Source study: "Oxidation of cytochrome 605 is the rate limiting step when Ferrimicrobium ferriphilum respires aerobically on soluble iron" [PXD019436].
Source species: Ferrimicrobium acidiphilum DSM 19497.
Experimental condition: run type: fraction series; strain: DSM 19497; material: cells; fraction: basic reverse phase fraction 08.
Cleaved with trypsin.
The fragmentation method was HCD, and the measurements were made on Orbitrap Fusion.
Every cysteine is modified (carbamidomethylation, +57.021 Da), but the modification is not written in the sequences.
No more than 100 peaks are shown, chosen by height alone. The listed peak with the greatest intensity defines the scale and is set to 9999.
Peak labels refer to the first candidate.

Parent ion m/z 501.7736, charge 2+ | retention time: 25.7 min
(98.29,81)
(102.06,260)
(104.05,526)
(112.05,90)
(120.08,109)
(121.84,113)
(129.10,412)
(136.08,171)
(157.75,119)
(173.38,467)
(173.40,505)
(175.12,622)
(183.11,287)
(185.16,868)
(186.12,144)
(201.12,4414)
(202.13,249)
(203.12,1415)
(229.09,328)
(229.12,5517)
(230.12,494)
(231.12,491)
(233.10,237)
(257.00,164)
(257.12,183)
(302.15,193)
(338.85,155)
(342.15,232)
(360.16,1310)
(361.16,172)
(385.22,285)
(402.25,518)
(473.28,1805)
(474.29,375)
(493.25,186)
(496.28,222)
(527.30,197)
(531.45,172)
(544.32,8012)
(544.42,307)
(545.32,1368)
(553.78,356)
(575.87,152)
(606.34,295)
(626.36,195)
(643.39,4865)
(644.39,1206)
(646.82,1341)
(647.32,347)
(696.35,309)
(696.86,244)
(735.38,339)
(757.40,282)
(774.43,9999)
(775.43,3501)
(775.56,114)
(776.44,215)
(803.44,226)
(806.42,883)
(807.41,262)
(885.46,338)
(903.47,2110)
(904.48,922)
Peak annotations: 774.43 (y(7)), 544.32 (y(5)), 229.12 (b(2)), 643.39 (y(6)), 201.12 (a(2)), 775.43 (y(7) isotope), 903.47 (y(8)), 473.28 (y(4)), 203.12 (int(MV-CO)), 545.32 (y(5) isotope), 360.16 (b(3)), 644.39 (y(6) isotope), 904.48 (y(8) isotope), 175.12 (y(1)), 104.05 (M immonium), 402.25 (y(3)), 230.12 (b(2) isotope), 231.12 (int(MV)), 474.29 (y(4) isotope), 885.46 (y(8)-H2O), 385.22 (y(3)-NH3), 102.06 (E immonium), 202.13 (a(2) isotope), 342.15 (b(3)-H2O), 776.44 (y(7) 2nd isotope), 527.30 (y(5)-NH3), 626.36 (y(6)-NH3), 302.15 (int(MVA)), 257.12 (int(AAN))
Sequence: VEMVAANLR (prob. 0.99)
Modifications: none
Chemical formula: C42H75N13O13S
Theoretical neutral mass: 1001.5328 Da
Bond coverage: 7 of 8
Species: Ferrimicrobium acidiphilum
Order not shown by the fragments: N7-L8